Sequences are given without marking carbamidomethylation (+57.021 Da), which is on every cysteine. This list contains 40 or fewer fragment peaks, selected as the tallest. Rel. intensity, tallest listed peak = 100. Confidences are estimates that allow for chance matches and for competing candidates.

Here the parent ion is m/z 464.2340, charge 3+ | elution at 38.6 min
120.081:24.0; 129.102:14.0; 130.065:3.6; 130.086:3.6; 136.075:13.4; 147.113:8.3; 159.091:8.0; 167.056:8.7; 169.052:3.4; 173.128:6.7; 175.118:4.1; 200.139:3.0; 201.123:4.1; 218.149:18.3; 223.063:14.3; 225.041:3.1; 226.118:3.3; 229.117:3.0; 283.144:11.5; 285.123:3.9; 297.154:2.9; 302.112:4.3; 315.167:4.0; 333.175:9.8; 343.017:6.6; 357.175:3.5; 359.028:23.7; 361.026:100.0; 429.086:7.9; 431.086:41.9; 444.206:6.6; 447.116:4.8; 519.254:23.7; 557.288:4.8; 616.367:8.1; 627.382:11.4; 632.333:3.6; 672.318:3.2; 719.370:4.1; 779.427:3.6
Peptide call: DKAELDSLWDAK
Posterior probability: 0.99
PTMs: none; Precursor error: +1.8 ppm; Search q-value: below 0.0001; Observed mass: 1389.680 Da; Order taken from the database: D1-A3
Fragment assignments:
519.254 y4+
218.149 y2+
129.102 y1-H2O+
333.175 y3+
147.113 y1+
159.091 imm. W
444.206 b4+
557.288 b5+
719.370 y6+
201.123 y2-NH3+
315.167 b3+
130.086 y1-NH3+
632.333 y5+
226.118 b2-H2O+
672.318 b6+
200.139 y2-H2O+
297.154 b3-H2O+

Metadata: The proteins had been digested by trypsin. The peptide ions were fragmented by HCD; the mass spectrometer was Q Exactive.